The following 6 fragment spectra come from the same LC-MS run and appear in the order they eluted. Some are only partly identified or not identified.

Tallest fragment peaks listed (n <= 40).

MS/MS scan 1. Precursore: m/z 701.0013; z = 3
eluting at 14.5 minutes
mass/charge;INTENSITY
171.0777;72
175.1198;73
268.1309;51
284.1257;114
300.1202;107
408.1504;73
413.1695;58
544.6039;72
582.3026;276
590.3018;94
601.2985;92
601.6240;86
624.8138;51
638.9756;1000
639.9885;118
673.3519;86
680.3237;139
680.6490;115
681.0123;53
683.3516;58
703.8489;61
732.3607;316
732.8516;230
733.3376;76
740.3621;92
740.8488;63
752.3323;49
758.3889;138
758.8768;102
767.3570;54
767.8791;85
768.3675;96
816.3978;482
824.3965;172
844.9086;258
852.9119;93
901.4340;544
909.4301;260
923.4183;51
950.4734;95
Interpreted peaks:
300.1202: y3-H2O
413.1695: b4
740.8488: b16-H2O(2+)
758.8768: y15(2+)
844.9086: y17(2+)
Candidates, best first: {"Q(+0.98)PDAATAGSLPTKGDSWVDPS": 0.55}

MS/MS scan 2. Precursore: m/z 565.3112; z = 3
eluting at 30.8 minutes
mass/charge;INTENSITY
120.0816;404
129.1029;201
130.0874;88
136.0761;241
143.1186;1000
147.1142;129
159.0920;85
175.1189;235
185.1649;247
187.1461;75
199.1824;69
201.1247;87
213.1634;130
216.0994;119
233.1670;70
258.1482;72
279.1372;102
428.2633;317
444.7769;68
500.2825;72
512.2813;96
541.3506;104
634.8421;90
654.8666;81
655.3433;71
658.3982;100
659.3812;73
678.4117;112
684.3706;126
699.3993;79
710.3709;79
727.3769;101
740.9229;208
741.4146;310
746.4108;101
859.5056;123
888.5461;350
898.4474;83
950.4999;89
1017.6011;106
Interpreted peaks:
136.0761: Y immonium
143.1186: a1
175.1189: y1
216.0994: int. SQ
258.1482: b2
428.2633: y4
444.7769: y8(2+)
500.2825: y9-H2O(2+)
541.3506: y5
654.8666: y11(2+)
678.4117: y6
710.3709: y12-NH3(2+)
888.5461: y8
1017.6011: y9
Candidates, best first: {"(+57.02)-LSQYQEPLHLPGVR": 0.65}

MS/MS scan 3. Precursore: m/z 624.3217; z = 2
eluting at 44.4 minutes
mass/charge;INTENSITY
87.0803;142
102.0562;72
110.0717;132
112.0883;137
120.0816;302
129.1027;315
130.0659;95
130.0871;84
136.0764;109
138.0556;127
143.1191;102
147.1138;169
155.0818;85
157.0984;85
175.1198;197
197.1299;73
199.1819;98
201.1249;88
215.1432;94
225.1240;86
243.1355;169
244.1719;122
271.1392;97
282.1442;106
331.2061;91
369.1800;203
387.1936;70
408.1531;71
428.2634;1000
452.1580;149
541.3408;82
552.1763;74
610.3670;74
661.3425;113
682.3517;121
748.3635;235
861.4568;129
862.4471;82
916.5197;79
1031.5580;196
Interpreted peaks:
129.1027: y1-H2O
130.0871: y1-NH3
147.1138: y1
215.1432: a2
225.1240: b2-H2O
243.1355: b2
244.1719: y2
282.1442: b3-H2O
331.2061: y3
369.1800: b4-H2O
387.1936: b4
661.3425: y6
748.3635: y7
861.4568: y8
Candidates, best first: {"(+27.99)-LTGSLSGWSSPK": 0.40}

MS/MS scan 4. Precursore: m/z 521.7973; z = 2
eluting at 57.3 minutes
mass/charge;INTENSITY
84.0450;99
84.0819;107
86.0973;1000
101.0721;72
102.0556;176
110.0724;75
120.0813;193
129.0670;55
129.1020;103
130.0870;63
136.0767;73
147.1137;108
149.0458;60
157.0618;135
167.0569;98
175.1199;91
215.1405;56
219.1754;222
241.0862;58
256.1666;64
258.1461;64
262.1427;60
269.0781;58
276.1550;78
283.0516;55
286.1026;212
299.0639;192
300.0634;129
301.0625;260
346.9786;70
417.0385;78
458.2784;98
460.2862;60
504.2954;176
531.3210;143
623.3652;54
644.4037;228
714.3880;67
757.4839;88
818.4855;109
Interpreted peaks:
84.0450: E-H2O immonium
84.0819: K-NH3 immonium
86.0973: L/I immonium
101.0721: Q immonium
102.0556: E immonium
129.0670: a1
129.1020: y1-H2O
130.0870: y1-NH3
147.1137: y1
157.0618: b1
256.1666: int. LAA
258.1461: y2-H2O
269.0781: b2-NH3
276.1550: y2
286.1026: b2
460.2862: y4
531.3210: y5
644.4037: y6
757.4839: y7
Candidates, best first: {"(+27.99)-QEILAALEK": 0.90}

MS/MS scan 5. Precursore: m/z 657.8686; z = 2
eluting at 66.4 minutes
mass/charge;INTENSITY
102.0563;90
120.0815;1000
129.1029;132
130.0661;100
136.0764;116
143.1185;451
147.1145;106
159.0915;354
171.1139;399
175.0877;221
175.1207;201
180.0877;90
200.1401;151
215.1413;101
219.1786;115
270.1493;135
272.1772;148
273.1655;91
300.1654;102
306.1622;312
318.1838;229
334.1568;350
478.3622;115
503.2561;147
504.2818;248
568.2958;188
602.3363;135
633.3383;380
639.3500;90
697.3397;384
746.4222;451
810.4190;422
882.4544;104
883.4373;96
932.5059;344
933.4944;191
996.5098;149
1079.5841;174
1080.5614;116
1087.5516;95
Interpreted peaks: -
Candidates, best first: not identified

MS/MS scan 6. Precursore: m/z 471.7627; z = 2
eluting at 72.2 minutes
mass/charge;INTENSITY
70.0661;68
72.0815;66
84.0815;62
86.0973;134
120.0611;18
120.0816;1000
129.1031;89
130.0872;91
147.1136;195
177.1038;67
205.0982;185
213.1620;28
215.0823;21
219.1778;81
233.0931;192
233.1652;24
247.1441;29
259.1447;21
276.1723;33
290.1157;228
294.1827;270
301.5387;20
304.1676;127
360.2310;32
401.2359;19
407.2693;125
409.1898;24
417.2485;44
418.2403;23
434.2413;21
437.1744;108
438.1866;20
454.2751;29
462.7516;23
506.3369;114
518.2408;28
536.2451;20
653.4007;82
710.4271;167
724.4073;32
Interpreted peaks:
72.0815: V immonium
84.0815: K-NH3 immonium
86.0973: L/I immonium
120.0816: F immonium
129.1031: y1-H2O
130.0872: y1-NH3
147.1136: y1
205.0982: a2
213.1620: int. VL
215.0823: b2-H2O
233.0931: b2
247.1441: int. FV
276.1723: y2-H2O
290.1157: b3
294.1827: y2
304.1676: int. GFV
360.2310: int. FVL
407.2693: y3
417.2485: int. GFVL
462.7516: precursor-H2O(2+)
506.3369: y4
518.2408: b5-H2O
653.4007: y5
710.4271: y6
Candidates, best first: {"(+27.99)-GFGFVLFK": 0.80}

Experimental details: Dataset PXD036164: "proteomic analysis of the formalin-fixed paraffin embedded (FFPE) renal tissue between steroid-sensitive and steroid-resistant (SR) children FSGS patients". Taxonomy: Homo sapiens. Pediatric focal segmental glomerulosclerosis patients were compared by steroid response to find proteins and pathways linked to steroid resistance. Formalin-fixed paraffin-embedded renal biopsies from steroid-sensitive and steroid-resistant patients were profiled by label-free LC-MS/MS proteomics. The sample: material: kidney biopsy, formalin-fixed paraffin-embedded; clinical group: focal segmental glomerulosclerosis (children). The sample was digested using trypsin. Instrument and fragmentation method: Q Exactive HF, HCD.